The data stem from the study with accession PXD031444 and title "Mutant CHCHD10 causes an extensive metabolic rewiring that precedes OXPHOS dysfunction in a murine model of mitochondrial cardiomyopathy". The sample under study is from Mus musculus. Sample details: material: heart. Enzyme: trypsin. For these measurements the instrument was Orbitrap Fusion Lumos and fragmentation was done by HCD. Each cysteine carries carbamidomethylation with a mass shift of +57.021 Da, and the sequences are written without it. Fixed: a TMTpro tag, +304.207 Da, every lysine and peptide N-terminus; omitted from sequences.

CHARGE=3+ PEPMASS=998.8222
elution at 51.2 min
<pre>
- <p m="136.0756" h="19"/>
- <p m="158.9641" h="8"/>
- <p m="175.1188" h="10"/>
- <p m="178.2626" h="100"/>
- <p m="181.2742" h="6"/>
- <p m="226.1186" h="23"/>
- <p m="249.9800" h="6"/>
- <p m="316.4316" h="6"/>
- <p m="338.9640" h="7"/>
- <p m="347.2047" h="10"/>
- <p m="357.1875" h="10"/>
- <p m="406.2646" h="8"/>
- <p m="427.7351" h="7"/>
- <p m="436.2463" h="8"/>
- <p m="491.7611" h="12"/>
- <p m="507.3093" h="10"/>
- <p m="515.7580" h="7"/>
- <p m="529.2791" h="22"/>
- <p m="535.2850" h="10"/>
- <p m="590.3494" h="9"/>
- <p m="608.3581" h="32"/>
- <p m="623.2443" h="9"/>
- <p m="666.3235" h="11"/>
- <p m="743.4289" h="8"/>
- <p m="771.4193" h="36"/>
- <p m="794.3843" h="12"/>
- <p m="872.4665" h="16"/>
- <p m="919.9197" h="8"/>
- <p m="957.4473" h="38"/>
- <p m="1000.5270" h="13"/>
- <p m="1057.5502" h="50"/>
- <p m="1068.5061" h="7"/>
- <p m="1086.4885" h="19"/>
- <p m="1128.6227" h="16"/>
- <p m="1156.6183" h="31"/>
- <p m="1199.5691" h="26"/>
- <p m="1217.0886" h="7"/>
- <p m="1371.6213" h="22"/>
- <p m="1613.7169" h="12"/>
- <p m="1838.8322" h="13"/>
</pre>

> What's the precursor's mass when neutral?
Subtract 1.00728 from the m/z and multiply the result by 3: 2993.445 Da.

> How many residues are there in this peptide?
Peptide length = 24 residues.

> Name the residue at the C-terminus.
Residue: arginine (R).

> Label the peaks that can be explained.
y1+ +R (175.1188), y3+ +TA (347.2047), y5+ +ST (535.2850), y6+ +M (666.3235), y7+ +Q (794.3843), y8+ +Y (957.4473), y9+ +E (1086.4885), y10+ +L (1199.5691), y12+ +GD (1371.6213), y14+ +NQ (1613.7169), y16+ +PQ (1838.8322), y16++ (919.9197), b1+ +T (406.2646), b2+ +T (507.3093), b3+ +T (608.3581), b4+ +Y (771.4193), b5+ +T (872.4665), b6+ +Q (1000.5270), b7+ +G (1057.5502), b8+ +V (1156.6183), b3-H2O+ (590.3494), a4+ (743.4289), a8+ (1128.6227), PQ internal (226.1186), Imm-Y (136.0756)

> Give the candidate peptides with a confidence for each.
  TTTYTQGVPQNQGDLEYQMSTTAR, probability 0.99

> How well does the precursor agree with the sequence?
theoretical_mz=998.8193; error=+2.9 ppm.

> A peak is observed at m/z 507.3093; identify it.
The ion at m/z 507.3093 is b2+, corresponding to the first 2 residues (TT), charge 1+.